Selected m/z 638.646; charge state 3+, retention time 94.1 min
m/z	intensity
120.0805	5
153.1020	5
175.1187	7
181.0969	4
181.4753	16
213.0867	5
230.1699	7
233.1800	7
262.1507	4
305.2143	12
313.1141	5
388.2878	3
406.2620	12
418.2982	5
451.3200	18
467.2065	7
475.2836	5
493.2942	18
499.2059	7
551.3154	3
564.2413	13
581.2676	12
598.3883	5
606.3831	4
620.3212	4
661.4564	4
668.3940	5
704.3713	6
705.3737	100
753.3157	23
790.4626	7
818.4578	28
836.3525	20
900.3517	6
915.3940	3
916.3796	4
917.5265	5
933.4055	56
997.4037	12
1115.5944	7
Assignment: [+304.2071]-TSPDLVPM[+15.9949]GDW[+31.9898]TSR (85%)
PTMs: a TMTpro tag on the N-terminus, oxidation on M8 and dioxidation on W11
Elemental formula: C75[13C]7H129N19[15N]2O29S
Calculated mass: 1912.9161 Da
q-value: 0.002
Precursor neutral mass: 1912.916 Da
Peaks accounted for: {"b4": 705.3737, "y8-CH4SO": 933.4055, "b5": 818.4578, "y6": 753.3157, "y7-CH4SO": 836.3525, "b2": 493.2942, "y4-NH3": 564.2413, "y4": 581.2676, "b1": 406.2620, "whole tag": 305.2143, "y8": 997.4037, "y8-CH4SO++": 467.2065, "y8++": 499.2059, "a5": 790.4626, "y1": 175.1187, "y7": 900.3517, "int PD": 213.0867, "b6": 917.5265, "b2-H2O": 475.2836, "y2": 262.1507}

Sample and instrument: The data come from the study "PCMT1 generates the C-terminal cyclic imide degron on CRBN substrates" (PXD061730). Organisms in this study: Homo sapiens and Mus musculus. Digestion was done with trypsin. Data were collected with HCD fragmentation on Orbitrap Eclipse.